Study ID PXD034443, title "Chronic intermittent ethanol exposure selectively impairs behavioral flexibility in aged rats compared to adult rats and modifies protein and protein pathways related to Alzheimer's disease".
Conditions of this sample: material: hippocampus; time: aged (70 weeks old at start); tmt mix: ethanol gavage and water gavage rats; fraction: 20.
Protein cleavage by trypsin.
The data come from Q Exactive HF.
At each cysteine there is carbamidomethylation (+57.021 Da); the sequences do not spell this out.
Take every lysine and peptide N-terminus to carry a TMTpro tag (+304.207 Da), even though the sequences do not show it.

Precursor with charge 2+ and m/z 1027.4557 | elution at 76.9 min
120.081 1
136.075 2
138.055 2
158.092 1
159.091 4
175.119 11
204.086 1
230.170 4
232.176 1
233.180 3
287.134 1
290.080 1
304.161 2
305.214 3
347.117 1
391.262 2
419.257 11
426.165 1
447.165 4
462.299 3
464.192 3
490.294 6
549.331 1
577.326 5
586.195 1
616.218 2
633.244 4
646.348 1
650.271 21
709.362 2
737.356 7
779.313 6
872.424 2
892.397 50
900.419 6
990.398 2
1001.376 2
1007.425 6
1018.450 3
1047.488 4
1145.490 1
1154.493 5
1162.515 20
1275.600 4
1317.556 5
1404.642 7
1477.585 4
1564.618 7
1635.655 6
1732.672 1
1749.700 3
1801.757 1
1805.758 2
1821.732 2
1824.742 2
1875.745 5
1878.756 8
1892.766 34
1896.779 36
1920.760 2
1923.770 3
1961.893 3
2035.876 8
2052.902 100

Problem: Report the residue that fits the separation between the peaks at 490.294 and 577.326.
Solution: gap=87.032; residue=serine (S); residue mass=87.032

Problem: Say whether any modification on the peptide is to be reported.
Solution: No, nothing to report.

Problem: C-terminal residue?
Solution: Residue: arginine (R).

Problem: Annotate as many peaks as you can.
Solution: 120.081 is F immonium; 136.075 is Y immonium; 158.092 is y1-NH3+; 159.091 is W immonium; 175.119 is y1+; 287.134 is y2-NH3+; 290.080 is internal-CE; 304.161 is y2+; 305.214 is cleaved tag; 347.117 is internal-WC; 391.262 is a1+; 419.257 is b1+; 426.165 is internal-YFD; 447.165 is y3-NH3+; 462.299 is a2+; 464.192 is y3+; 490.294 is b2+; 549.331 is a3+; 577.326 is b3+; 586.195 is internal-CYFD; 633.244 is y4-NH3+; 650.271 is y4+; 709.362 is a4+; 737.356 is b4+; 779.313 is y5+; 872.424 is a5+; 892.397 is y6+; 900.419 is b5+; 990.398 is y7-NH3+; 1007.425 is y7+; 1018.450 is prec-H2O++; 1047.488 is b6+; 1145.490 is b7-NH3+; 1154.493 is y8+; 1162.515 is b7+; 1275.600 is b8+; 1317.556 is y9+; 1404.642 is b9+; 1477.585 is y10+; 1564.618 is y11+; 1635.655 is y12+

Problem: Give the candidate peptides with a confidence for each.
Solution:
* NASCYFDIEWCER, very strong, 99%